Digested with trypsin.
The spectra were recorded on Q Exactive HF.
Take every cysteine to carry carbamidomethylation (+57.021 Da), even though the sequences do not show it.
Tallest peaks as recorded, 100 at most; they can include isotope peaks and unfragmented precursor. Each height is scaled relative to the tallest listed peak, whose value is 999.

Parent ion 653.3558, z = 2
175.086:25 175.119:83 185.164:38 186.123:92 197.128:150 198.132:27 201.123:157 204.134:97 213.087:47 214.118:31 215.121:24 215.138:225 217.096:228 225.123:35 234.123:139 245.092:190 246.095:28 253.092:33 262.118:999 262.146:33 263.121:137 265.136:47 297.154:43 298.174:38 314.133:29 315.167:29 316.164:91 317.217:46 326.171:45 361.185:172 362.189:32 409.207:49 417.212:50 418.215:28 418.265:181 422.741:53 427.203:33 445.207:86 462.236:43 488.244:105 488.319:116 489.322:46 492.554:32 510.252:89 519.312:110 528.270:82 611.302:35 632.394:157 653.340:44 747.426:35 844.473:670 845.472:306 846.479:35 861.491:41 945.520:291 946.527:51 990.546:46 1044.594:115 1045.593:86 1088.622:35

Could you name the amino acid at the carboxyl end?
Lysine, written K.

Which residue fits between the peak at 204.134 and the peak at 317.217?
Observed difference: 113.083. Matching residue: leucine or isoleucine (L/I). Residue mass: 113.084.

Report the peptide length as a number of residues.
It contains 12 residues.

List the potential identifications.
FNVTPDLTTLGK
Conf.: firm

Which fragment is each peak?
186.123 (y2-H2O), 197.128 (int(LT-H2O)), 198.132 (int(LT-H2O)+i), 201.123 (int(VT)), 204.134 (y2), 213.087 (int(PD)), 214.118 (int(NV)), 215.138 (int(LT)), 234.123 (a2), 245.092 (b2-NH3), 246.095 (b2-NH3+i), 262.118 (b2), 263.121 (b2+i), 297.154 (int(NVT-H2O)), 298.174 (int(VTP)), 314.133 (int(TPD)), 315.167 (int(NVT)), 317.217 (y3), 326.171 (int(PDL)), 361.185 (b3), 362.189 (b3+i), 418.265 (y4), 422.741 (y8²⁺), 445.207 (b4-NH3), 462.236 (b4), 519.312 (y5), 632.394 (y6), 747.426 (y7), 844.473 (y8), 845.472 (y8+i), 846.479 (y8+2i), 945.520 (y9), 946.527 (y9+i), 1044.594 (y10), 1045.593 (y10+i)

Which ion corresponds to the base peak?
The ion at m/z 262.118 is b2, corresponding to the first 2 residues (FN), charge 1+.

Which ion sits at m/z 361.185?
The peak at m/z 361.185 comes from b3, that is, the first 3 residues (FNV), charge 1+.